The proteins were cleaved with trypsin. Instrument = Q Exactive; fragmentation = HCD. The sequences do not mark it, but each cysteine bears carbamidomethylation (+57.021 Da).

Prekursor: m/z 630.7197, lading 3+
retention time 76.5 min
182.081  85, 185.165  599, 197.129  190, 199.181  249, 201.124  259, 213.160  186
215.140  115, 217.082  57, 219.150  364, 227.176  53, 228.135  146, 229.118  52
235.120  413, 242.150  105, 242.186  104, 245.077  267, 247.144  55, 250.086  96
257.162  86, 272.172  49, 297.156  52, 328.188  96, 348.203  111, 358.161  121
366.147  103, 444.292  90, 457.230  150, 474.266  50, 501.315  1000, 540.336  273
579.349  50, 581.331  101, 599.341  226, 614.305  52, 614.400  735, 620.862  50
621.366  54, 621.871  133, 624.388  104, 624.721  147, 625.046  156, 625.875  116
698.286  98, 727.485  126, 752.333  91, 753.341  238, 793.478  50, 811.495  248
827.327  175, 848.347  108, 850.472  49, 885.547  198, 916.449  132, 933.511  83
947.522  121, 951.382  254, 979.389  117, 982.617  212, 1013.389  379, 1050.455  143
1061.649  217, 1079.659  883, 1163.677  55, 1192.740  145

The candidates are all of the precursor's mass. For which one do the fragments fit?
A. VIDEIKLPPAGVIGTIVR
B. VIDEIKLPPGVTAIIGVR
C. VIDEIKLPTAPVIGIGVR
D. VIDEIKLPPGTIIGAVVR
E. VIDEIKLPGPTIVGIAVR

The answer is D. For the b and y ions, the match counts are 9 for A, 10 for B, 11 for C, 14 for D and 11 for E.

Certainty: near certain
Annotation:
ion	m/z
y5	501.315
y11	1079.659
y6	614.400
a2	185.165
y11 2+	540.336
DE internal	245.077
ID-CO internal	201.124
II-CO internal	199.181
b7	811.495
y11-H2O	1061.649
y10	982.617
y9	885.547
TI-H2O internal	197.129
b2	213.160
precursor-NH3 3+	625.046
b4	457.230
precursor-H2O 3+	624.721
GAV internal	228.135
y12	1192.740
y7	727.485
IDE internal	358.161
TI internal	215.140
IGA internal	242.150
IK internal	242.186
b3	328.188
y4	444.292
y2-NH3	257.162
DE-CO internal	217.082
b11	1163.677
II internal	227.176
ID internal	229.118
b7-H2O	793.478
PPGTII internal	579.349